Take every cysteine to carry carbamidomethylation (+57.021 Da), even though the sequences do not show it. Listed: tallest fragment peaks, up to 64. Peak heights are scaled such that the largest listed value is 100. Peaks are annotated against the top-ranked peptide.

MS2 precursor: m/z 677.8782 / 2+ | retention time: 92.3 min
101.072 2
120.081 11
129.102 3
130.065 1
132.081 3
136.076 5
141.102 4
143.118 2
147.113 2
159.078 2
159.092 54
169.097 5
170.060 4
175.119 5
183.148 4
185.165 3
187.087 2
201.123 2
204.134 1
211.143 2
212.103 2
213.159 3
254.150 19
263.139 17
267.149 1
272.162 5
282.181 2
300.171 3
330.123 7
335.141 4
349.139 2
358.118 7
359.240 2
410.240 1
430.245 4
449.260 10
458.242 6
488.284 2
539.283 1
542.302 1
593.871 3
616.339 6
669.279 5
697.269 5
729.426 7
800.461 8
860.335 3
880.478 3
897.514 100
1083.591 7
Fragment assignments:
* 175.12 = y1 +R
* 359.24 = y3 +LA
* 488.28 = y4 +E
* 616.34 = y5 +Q
* 729.43 = y6 +L
* 800.46 = y7 +A
* 897.51 = y8 +P
* 449.26 = y8^2
* 1083.59 = y9 +W
* 542.30 = y9^2
* 159.08 = b2 +AS
* 272.16 = b3 +L
* 458.24 = b4 +W
* 880.48 = y8-NH3
* 254.15 = b3-H2O
* 430.25 = a4
* 141.10 = internal PA-CO
* 169.10 = internal PA
* 201.12 = internal SL
* 282.18 = internal PAL
* 300.17 = internal LW
* 410.24 = internal PALQ
* 539.28 = internal PALQE
* 101.07 = immonium Q
* 159.09 = immonium W
Suggested sequence: ASLWPALQELAR [almost certain, 99%]
Formula: C62H99N17O17
Mass error: +1.0 ppm
From protein: Formimidoyltransferase-cyclodeaminase (FTCD, O95954)
Location: 459-470
Organism: Homo sapiens
Order not shown by the fragments: A1-S2, L10-A11

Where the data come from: Material from Homo sapiens was analysed. Conditions of this sample: material: liver tissue; method: LC-MS/MS, Q Exactive HF. Peptides were fragmented with HCD.